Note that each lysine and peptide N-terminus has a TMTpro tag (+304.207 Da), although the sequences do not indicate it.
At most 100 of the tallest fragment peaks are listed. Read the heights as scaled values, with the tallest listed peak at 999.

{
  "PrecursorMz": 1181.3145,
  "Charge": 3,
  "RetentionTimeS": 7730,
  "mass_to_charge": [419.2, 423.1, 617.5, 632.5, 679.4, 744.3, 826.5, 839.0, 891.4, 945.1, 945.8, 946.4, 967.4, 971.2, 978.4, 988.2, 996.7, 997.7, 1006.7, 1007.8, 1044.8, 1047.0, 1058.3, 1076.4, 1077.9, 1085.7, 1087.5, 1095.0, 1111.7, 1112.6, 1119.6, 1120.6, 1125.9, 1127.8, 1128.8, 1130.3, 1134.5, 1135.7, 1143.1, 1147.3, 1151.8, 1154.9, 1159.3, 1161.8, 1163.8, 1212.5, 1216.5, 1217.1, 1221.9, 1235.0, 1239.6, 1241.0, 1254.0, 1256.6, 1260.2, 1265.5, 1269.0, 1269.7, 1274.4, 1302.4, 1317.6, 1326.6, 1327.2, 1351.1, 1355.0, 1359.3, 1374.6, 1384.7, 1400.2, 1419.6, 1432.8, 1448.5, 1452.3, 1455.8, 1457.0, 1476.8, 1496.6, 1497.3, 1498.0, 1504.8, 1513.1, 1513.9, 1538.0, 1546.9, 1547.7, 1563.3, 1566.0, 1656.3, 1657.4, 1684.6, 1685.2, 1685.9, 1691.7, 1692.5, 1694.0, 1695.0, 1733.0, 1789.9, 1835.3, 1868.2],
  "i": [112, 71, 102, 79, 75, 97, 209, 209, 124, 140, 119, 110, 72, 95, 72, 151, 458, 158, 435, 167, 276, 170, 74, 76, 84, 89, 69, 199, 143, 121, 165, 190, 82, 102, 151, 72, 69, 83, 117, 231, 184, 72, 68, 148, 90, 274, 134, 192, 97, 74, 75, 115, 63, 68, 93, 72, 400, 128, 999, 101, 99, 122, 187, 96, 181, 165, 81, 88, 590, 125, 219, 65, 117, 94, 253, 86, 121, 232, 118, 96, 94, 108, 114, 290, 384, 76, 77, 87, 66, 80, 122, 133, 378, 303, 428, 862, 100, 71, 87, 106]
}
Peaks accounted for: none made
Sequence: unknown
Precursor neutral mass: 3540.922 Da

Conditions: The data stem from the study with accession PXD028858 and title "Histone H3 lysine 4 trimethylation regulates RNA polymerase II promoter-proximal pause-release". The sample is from Mus musculus. Cell lysates immunoprecipitated with anti-RNAPII (8WG16) or IgG, on-bead trypsin/LysC digestion, TMTpro labelling, pooled, high-pH reversed-phase fractionation into 4 fractions plus unfractionated; nanoAcquity LC on Orbitrap Fusion Lumos. Recorded for this sample: strain: E14 embryonic stem cells, DPY30-mAID; material: cells; extract: immunoprecipitate; mixed conditions: vehicle (DMSO) 0 h and auxin 8 h; anti-RNA polymerase II and IgG control pull-downs. Digestion of the proteins employed trypsin. Spectra were recorded on Orbitrap Fusion Lumos using CID fragmentation. The fragment scans are low resolution (about ±0.5 m/z).